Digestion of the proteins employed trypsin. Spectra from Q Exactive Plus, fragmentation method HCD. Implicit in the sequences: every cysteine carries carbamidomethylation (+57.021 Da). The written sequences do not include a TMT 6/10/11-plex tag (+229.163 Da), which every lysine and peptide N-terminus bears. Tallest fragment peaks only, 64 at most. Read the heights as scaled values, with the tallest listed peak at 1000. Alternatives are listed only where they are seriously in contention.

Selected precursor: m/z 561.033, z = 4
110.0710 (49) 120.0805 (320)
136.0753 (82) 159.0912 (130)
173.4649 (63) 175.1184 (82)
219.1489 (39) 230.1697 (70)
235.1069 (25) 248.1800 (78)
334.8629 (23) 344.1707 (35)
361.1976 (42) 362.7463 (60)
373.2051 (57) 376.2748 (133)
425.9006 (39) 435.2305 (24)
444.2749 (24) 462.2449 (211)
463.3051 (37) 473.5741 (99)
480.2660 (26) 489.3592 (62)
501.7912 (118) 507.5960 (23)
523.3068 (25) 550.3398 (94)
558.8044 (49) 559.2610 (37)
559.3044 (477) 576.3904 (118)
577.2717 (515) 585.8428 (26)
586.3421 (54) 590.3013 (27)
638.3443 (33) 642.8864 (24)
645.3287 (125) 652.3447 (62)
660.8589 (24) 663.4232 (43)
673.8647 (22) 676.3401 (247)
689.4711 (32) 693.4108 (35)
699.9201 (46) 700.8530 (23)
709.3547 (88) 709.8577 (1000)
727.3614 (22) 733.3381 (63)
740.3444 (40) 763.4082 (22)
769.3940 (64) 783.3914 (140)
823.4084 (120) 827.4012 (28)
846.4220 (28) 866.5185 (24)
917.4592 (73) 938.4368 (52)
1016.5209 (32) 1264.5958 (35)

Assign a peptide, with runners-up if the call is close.
KHYDDWDFVDTWR - 99%

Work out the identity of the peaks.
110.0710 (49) [imm H] 120.0805 (320) [imm F]
136.0753 (82) [imm Y] 159.0912 (130) [imm W]
173.4649 (63) [unknown] 175.1184 (82) [y1]
219.1489 (39) [unknown] 230.1697 (70) [tag ion]
235.1069 (25) [unknown] 248.1800 (78) [unknown]
334.8629 (23) [b4+++] 344.1707 (35) [y2-NH3]
361.1976 (42) [y2] 362.7463 (60) [b2++]
373.2051 (57) [b5+++] 376.2748 (133) [unknown]
425.9006 (39) [unknown] 435.2305 (24) [b6+++]
444.2749 (24) [b3++] 462.2449 (211) [y3]
463.3051 (37) [unknown] 473.5741 (99) [b7+++]
480.2660 (26) [unknown] 489.3592 (62) [unknown]
501.7912 (118) [b4++] 507.5960 (23) [unknown]
523.3068 (25) [unknown] 550.3398 (94) [unknown]
558.8044 (49) [unknown] 559.2610 (37) [y4-H2O]
559.3044 (477) [b5++] 576.3904 (118) [unknown]
577.2717 (515) [y4] 585.8428 (26) [unknown]
586.3421 (54) [unknown] 590.3013 (27) [unknown]
638.3443 (33) [unknown] 642.8864 (24) [unknown]
645.3287 (125) [unknown] 652.3447 (62) [b6++]
660.8589 (24) [unknown] 663.4232 (43) [unknown]
673.8647 (22) [unknown] 676.3401 (247) [y5]
689.4711 (32) [unknown] 693.4108 (35) [unknown]
699.9201 (46) [unknown] 700.8530 (23) [b7-H2O++]
709.3547 (88) [unknown] 709.8577 (1000) [b7++]
727.3614 (22) [unknown] 733.3381 (63) [unknown]
740.3444 (40) [unknown] 763.4082 (22) [unknown]
769.3940 (64) [unknown] 783.3914 (140) [b8++]
823.4084 (120) [y6] 827.4012 (28) [unknown]
846.4220 (28) [unknown] 866.5185 (24) [unknown]
917.4592 (73) [unknown] 938.4368 (52) [y7]
1016.5209 (32) [unknown] 1264.5958 (35) [unknown]